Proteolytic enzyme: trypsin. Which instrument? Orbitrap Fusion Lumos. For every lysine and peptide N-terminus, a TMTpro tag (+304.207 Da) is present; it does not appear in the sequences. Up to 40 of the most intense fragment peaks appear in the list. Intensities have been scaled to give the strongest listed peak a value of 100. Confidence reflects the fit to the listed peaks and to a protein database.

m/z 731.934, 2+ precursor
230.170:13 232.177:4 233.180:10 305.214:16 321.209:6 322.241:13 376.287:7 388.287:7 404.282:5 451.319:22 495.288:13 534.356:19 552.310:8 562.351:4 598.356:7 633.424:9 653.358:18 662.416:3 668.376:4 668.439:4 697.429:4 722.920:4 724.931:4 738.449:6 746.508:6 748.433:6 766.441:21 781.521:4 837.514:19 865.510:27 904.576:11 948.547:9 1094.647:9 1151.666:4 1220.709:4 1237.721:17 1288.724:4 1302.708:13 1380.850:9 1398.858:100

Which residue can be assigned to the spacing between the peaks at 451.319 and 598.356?
Observed 147.037, residue mass 147.035, matched to methionine (M) with oxidation.

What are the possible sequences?
W(kyn)GTLVM(ox)K, probability 0.90

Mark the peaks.
305.214 (intact tag); 451.319 (y(1)); 495.288 (b(1)); 534.356 (y(2)-CH4SO); 552.310 (b(2)); 598.356 (y(2)); 633.424 (y(3)-CH4SO); 653.358 (b(3)); 697.429 (y(3)); 722.920 (precursor-H2O++); 738.449 (a(4)); 746.508 (y(4)-CH4SO); 748.433 (b(4)-H2O); 766.441 (b(4)); 837.514 (a(5)); 865.510 (b(5)); 904.576 (y(6)-CH4SO); 948.547 (b(6)-CH4SO)

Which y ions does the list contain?
y1, y2 and y3.